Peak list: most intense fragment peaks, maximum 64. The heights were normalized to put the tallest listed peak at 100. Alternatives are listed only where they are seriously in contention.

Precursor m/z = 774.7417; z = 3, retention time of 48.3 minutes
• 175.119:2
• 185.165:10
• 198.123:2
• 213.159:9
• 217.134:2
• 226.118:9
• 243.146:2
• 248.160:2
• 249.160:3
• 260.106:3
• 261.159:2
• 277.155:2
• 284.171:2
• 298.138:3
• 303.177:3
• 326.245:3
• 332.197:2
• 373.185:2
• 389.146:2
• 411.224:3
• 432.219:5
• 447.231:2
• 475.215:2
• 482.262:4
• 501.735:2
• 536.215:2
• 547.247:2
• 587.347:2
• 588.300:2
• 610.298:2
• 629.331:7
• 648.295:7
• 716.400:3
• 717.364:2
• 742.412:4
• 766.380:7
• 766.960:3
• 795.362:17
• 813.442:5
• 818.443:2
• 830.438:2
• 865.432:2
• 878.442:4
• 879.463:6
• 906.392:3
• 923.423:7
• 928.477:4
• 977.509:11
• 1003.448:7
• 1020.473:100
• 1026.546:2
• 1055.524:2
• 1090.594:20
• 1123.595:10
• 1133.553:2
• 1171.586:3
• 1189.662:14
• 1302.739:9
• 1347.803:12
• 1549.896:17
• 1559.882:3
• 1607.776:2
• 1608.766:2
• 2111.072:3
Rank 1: VILFNKPYDVLPQFTDEAGR
Probability correct: 0.99
Close rivals: none
PTMs: none | Formula: C108H164N26O31 | Monoisotopic mass: 2321.2056 Da | Mass error: -1.0 ppm | Share of listed intensity explained: 64% | Bonds covered: 14 of 19 | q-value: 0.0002 | Neutral mass: 2321.203 Da
Labelled peaks:
175.119  y1
185.165  a2
198.123  int PQ-CO
213.159  b2
226.118  int PQ
243.146  int NK
261.159  int LF
303.177  y3
326.245  b3
373.185  int PQF
432.219  y4
475.215  int PYDV
501.735  y9-H2O²⁺
547.247  y5
587.347  b5
588.300  int PYDVL
648.295  y6
795.362  y7
906.392  y8-NH3
923.423  y8
1003.448  y9-NH3
1020.473  y9
1055.524  y18²⁺
1090.594  b9
1133.553  y10
1189.662  b10
1302.739  b11
1607.776  y14
1608.766  y14 13C
Probably co-isolated: VC(+57.02)EFQFC(+57.02)NDPFLGVYYHK (3+), giving b2 260.106, y2 284.171, b3 389.146, b4 536.215, y4 610.298, y8 1026.546, y9 1123.595

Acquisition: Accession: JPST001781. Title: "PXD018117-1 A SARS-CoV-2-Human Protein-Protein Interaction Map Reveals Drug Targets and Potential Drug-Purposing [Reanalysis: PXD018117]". Enzyme: trypsin. Acquisition was done on Q Exactive Plus.